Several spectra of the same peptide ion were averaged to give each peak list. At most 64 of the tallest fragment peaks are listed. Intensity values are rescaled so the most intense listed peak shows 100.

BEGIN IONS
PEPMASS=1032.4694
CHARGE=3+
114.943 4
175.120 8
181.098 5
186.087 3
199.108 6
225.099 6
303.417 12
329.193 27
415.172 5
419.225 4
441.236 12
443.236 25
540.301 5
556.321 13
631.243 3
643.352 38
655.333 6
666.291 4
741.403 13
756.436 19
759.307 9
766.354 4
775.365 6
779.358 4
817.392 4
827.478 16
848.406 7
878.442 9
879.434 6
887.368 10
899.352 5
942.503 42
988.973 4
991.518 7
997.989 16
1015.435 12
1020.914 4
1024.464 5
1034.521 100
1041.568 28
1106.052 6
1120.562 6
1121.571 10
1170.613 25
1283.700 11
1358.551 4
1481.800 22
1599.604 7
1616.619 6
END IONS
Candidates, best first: {"SHWSEQQQN(deam)NDN(deam)GSPTLEVDALSLNPGR": "about even", "SHWSEQQQNN(deam)DN(deam)GSPTLEVDALSLNPGR": "about even", "SHWSEQQQN(deam)N(deam)DNGSPTLEVDALSLNPGR": "less likely"}
Positional isomers that this scan does not fully resolve.
Interpreted peaks (top candidate):
175.120  y1
181.098  int. PT-H2O
199.108  int. PT
225.099  b2
329.193  y3
441.236  int. PTLE
443.236  y4
540.301  int. PTLEV
556.321  y5
643.352  y6
655.333  int. PTLEVD
741.403  y14++
756.436  y7
827.478  y8
942.503  y9
1041.568  y10
1170.613  y11
1283.700  y12
1481.800  y14

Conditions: Species sampled: Escherichia coli. Tandem mass spectra were obtained by HCD.